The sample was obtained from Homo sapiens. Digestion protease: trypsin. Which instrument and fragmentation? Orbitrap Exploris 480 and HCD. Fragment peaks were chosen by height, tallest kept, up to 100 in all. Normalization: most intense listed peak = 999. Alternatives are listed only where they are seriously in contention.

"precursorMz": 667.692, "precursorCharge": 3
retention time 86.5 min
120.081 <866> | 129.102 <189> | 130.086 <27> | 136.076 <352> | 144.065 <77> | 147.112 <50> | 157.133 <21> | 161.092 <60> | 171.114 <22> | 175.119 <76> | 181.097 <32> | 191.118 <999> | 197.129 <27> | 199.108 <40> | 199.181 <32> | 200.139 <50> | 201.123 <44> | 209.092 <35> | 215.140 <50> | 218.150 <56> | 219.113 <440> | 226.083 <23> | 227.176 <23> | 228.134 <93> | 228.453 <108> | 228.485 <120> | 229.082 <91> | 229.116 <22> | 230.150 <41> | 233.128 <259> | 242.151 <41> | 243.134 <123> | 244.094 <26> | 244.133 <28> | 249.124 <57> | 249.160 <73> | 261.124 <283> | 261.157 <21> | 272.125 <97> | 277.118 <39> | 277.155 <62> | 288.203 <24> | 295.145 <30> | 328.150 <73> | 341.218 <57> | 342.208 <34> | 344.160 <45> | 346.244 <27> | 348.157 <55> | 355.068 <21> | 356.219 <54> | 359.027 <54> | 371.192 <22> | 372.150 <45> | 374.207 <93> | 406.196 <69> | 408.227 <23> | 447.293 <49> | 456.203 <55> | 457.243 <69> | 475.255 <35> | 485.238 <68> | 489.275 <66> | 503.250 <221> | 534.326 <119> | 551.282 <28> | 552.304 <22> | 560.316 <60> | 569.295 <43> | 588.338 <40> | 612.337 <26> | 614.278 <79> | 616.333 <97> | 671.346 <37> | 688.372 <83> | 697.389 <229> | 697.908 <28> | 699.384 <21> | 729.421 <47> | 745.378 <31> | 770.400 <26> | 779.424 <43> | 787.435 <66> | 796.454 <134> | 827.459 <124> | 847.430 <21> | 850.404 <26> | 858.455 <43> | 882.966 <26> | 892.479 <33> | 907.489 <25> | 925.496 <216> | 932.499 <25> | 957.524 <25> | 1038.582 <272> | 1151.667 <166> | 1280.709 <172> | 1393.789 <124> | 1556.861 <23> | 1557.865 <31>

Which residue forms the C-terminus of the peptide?
Lysine (K)

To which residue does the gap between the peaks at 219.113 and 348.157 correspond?
A gap of 129.044 fits glutamate (E), residue mass 129.043.

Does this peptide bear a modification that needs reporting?
No, none to report.

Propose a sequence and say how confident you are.
AFEPYLEILEVYSTKAK
Match probability: 99%

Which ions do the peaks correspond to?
{"120.08": "imm(F)", "129.10": "y1-H2O", "130.09": "y1-NH3", "136.08": "imm(Y)", "147.11": "y1", "191.12": "a2", "199.18": "int(IL-CO)", "200.14": "y2-H2O", "201.12": "y2-NH3", "215.14": "int(LE-CO)", "218.15": "y2", "219.11": "b2", "227.18": "int(IL)", "230.15": "int(TK)", "233.13": "int(PY-CO)", "243.13": "int(LE)", "249.12": "int(FE-CO)", "249.16": "int(YL-CO)", "261.12": "int(PY)", "277.12": "int(FE)", "277.16": "int(YL)", "346.24": "y3", "348.16": "b3", "356.22": "int(LEI)", "374.21": "int(PYL)", "406.20": "int(YLE)", "447.29": "y4", "503.25": "int(EPYL)", "534.33": "y5", "616.33": "int(PYLEI)", "697.39": "y6", "729.42": "int(PYLEIL)", "779.42": "y7-NH3", "796.45": "y7", "827.46": "y14++", "850.40": "b7", "882.97": "y15-H2O++", "907.49": "y8-H2O", "925.50": "y8", "1038.58": "y9", "1151.67": "y10", "1280.71": "y11", "1393.79": "y12", "1556.86": "y13", "1557.87": "y13 isotope"}